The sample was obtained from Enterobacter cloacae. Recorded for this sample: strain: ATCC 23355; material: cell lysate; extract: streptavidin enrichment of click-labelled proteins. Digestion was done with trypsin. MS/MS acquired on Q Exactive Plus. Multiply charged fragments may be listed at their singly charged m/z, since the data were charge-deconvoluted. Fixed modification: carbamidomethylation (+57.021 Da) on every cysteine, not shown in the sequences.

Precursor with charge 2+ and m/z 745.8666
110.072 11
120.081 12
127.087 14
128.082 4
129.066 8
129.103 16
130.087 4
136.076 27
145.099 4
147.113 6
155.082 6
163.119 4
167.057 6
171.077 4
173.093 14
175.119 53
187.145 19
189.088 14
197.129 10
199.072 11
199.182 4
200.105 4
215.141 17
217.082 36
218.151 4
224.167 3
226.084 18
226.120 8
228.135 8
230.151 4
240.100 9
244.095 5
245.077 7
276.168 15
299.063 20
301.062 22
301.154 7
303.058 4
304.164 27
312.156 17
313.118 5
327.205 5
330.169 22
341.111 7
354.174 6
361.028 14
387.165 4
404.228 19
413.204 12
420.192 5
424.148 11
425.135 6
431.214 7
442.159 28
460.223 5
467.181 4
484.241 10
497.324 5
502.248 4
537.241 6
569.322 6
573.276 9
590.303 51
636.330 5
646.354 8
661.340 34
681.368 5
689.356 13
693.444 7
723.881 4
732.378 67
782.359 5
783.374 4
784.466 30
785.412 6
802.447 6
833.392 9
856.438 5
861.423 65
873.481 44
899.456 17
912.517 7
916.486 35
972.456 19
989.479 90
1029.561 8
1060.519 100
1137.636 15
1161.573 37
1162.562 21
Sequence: TDLTAQEAAWQTR [high]
PTMs: none
Precursor error: +1.7 ppm
Cleavages seen: 11 of 12
Specificity: one end was not made by the enzyme
Matched peaks: int(TA-CO) at 145.10 | int(TA-H2O) at 155.08 | int(TA) at 173.09 | y1+ at 175.12 | int(LT-CO) at 187.15 | a2+ at 189.09 | int(LT-H2O) at 197.13 | b2-H2O+ at 199.07 | int(AQ) at 200.11 | int(LT) at 215.14 | b2+ at 217.08 | y2+ at 276.17 | int(TAQ) at 301.15 | b3-H2O+ at 312.16 | b3+ at 330.17 | y3+ at 404.23 | b4-H2O+ at 413.20 | b4+ at 431.21 | b5-H2O+ at 484.24 | b5+ at 502.25 | y4-NH3+ at 573.28 | y4+ at 590.30 | y5+ at 661.34 | y6+ at 732.38 | y7+ at 861.42 | y8-NH3+ at 972.46 | y8+ at 989.48 | y9+ at 1060.52 | y10+ at 1161.57